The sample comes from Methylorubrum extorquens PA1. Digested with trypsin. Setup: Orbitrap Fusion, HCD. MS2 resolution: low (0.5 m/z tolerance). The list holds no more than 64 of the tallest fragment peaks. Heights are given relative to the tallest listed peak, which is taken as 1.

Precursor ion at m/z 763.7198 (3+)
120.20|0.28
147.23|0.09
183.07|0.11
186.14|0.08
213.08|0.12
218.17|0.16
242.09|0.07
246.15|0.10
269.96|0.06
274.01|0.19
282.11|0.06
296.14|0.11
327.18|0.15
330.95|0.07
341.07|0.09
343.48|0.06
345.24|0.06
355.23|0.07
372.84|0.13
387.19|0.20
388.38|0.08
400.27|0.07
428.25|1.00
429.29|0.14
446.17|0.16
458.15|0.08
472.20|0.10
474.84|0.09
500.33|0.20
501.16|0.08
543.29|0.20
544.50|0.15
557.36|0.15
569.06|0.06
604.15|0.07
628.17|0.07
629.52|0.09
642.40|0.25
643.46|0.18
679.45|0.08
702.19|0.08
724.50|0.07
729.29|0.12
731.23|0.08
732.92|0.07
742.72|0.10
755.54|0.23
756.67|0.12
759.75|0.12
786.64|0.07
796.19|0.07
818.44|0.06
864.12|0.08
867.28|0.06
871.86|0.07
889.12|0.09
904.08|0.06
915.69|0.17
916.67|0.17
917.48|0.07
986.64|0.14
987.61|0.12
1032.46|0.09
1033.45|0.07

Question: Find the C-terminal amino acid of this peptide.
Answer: K (lysine).

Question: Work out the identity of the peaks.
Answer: 120.20 = imm. F, 147.23 = y1, 218.17 = y2, 246.15 = a2, 274.01 = b2, 387.19 = b3, 428.25 = y4, 429.29 = y4 isotope, 500.33 = b4, 501.16 = b4 isotope, 543.29 = y5, 628.17 = b5, 642.40 = y6, 702.19 = y13^2+, 755.54 = y7, 756.67 = y7 isotope, 915.69 = y8, 986.64 = y9

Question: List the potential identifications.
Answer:
- LC[+57.0215]LIQMAGPDGFAC[+57.0215]LVDPLAK (0.99)

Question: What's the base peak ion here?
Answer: m/z 428.25 corresponds to y4, i.e. the last 4 residues (PLAK), charge 1+.

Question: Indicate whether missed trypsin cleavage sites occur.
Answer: Zero.

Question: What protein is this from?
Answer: Ribonuclease D (rnd, A0A2N9AQ72), residues 39 to 59.